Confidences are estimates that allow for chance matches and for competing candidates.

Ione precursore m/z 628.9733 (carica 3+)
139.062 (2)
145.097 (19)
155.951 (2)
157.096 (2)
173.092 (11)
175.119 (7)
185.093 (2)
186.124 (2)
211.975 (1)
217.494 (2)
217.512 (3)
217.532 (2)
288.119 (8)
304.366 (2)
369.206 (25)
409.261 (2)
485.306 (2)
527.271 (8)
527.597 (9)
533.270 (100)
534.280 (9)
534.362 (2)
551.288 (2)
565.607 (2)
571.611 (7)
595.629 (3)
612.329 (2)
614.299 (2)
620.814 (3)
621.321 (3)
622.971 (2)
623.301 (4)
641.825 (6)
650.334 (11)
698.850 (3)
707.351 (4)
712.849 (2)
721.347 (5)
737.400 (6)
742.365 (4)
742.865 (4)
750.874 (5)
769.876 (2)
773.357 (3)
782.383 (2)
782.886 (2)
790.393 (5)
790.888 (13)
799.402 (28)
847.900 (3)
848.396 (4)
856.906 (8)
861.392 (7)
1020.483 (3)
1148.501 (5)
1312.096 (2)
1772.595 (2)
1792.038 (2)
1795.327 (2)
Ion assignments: y1 = 175.12 | y6 = 737.40 | y6^2 = 369.21 | y11^2 = 650.33 | y12^2 = 707.35 | y13^2 = 750.87 | y14^2 = 799.40 | y14^3 = 533.27 | y15^2 = 856.91 | y15^3 = 571.61 | b2 = 173.09 | b3 = 288.12 | b11 = 1148.50 | y4-17 = 534.28 | y11-17^2 = 641.83 | y12-17^2 = 698.85 | y13-17^2 = 742.37 | y14-18^2 = 790.39 | y14-17^2 = 790.89 | y15-18^2 = 847.90 | y15-17^2 = 848.40 | a2 = 145.10 | p-18^3 = 622.97 | p-17^3 = 623.30 | internal VG = 157.10 | internal PS = 185.09 | y13-17^2+i = 742.87
Peptide call: TADPSNPGRHDSVGRYR
Match probability: 0.90
PTMs: none; Formula: C77H121N29O27; Theoretical neutral mass: 1883.8987 Da; Precursor mass error: -0.3 ppm; Explained intensity: 77%; Bonds covered: 7 of 16; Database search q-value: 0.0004; From protein: Spermatogenesis-associated serine-rich protein 2 (Spats2, Q8K1N4); Location: 461-477; Organism: Mus musculus; Neutral mass: 1883.898 Da

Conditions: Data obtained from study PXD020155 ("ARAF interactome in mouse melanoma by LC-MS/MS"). Organism(s): Mus musculus. Experimental condition: strain: NRAS-mutated mouse melanoma cells; material: cultured melanoma cells; medium: HAM F-12 with 10% fetal bovine serum; extract: anti-ARAF immunoprecipitation, on-bead tryptic digest. The proteins underwent trypsin digestion. Mass spectrometer Q Exactive HF-X, fragmentation HCD.